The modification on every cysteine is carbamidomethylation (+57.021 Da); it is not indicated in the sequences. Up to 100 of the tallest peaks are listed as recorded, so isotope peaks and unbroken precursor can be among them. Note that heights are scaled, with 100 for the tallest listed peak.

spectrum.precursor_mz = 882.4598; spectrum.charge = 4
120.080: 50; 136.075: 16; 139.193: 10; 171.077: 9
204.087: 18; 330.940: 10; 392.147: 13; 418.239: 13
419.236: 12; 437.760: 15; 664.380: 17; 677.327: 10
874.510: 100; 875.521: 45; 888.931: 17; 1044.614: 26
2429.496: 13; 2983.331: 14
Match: M(+15.99)SLSSFSVNRPFLFFIFEDTTGLPLFVGSVR (prob. 0.60)
Neutral mass: 3525.810 Da
Assignments:
- immonium F, 120.080
- b2-CH4SO, 171.077
- y4, 418.239
- y8^2, 437.760
- y6, 664.380
- y8, 874.510
- y8+i, 875.521
- b15^2, 888.931
- y10, 1044.614

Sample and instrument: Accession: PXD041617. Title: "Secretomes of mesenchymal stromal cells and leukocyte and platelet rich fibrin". This one is from Homo sapiens. The sample: material: L-PRF conditioned medium; extract: conditioned medium, 3 kDa ultrafiltration. Digested with trypsin. Fragmentation: HCD; instrument: LTQ Orbitrap Elite.